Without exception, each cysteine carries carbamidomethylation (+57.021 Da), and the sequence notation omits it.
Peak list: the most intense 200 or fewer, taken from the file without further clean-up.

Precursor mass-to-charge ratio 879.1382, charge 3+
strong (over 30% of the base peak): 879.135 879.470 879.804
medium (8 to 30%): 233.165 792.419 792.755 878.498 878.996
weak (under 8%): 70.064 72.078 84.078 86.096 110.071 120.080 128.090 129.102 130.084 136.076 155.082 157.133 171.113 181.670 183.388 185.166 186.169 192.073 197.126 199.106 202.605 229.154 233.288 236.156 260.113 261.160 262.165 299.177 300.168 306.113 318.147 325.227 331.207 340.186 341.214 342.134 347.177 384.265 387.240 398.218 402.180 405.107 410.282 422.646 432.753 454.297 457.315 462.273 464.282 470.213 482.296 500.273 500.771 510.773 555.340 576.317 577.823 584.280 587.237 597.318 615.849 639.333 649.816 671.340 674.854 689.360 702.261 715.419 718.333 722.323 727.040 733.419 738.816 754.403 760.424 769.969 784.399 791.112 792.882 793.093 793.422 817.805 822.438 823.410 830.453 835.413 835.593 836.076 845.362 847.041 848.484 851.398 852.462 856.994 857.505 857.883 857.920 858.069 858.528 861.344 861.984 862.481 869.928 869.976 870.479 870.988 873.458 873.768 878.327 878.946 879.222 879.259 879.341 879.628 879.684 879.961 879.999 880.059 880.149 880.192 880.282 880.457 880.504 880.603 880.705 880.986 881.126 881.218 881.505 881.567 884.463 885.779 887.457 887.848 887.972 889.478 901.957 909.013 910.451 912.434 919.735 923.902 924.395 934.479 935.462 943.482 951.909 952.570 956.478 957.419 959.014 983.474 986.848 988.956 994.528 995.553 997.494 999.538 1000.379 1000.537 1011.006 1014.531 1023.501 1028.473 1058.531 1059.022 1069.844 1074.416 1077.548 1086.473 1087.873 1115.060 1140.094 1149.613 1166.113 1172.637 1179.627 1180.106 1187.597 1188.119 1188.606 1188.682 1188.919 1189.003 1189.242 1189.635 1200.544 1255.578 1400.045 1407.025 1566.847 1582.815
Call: FLPGYAAGASELPLKVHETAVMALK and a sodium ion in place of a proton (+21.982 Da), position not fixed by the fragments
Est. probability: 40%
Precursor neutral mass: 2634.393 Da
Ions assigned: 70.064: immonium P | 72.078: immonium V | 86.096: immonium L/I | 110.071: immonium H | 120.080: immonium F | 129.102: y1-H2O | 130.084: y1-NH3 | 136.076: immonium Y | 233.165: a2 | 261.160: b2 | 462.273: y4 | 500.273: y9++ | 715.419: y7-H2O | 733.419: y7 | 792.419: y23+++ | 792.755: y23+++ isotope | 793.093: y23+++ 2nd isotope | 793.422: y23+++ 3rd isotope | 873.458: parent-NH3+++ | 879.135: parent+++ | 887.457: b17++ | 935.462: b10 | 943.482: b18-NH3++ | 999.538: y9 | 1000.537: y9 isotope | 1086.473: b11 | 1179.627: y23-NH3++ | 1180.106: b23-NH3++ | 1188.119: y23++ | 1188.606: b23++

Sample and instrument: Cleaved with trypsin. Fragmentation mode: CID.